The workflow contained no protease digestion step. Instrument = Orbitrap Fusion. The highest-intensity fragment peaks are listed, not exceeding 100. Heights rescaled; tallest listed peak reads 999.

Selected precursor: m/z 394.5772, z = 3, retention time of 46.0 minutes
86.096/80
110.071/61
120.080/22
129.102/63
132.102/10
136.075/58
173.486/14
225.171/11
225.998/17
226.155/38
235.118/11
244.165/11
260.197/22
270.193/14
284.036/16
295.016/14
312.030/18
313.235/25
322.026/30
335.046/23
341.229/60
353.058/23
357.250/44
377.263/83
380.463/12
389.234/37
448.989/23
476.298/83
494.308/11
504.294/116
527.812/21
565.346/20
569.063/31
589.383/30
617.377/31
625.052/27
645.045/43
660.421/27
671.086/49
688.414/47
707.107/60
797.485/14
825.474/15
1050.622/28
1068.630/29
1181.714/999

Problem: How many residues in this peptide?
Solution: Length: 10 residues.

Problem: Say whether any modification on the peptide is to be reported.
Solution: No.

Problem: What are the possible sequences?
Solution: RLAYIAHPKL
Posterior probability: 0.99
Not ruled out: none found

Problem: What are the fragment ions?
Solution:
Imm-L/I 86.096
Imm-H 110.071
y1 132.102
Imm-Y 136.075
y2 260.197
b2 270.193
a3 313.235
b3 341.229
y3 357.250
y4-H2O 476.298
y4 494.308
b4 504.294
y5 565.346
a5 589.383
b5 617.377
a6 660.421
b6 688.414
b7 825.474
b9 1050.622
precursor 1181.714

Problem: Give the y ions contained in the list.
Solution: y1, y2, y3, y4 and y5.

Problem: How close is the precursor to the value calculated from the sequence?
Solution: Referenced to the computed m/z of 394.5766, the error is +1.4 ppm.

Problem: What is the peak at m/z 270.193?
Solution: m/z 270.193 = b2; the first 2 residues (RL), charge 1+.

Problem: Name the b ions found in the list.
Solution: b2, b3, b4, b5, b6, b7 and b9.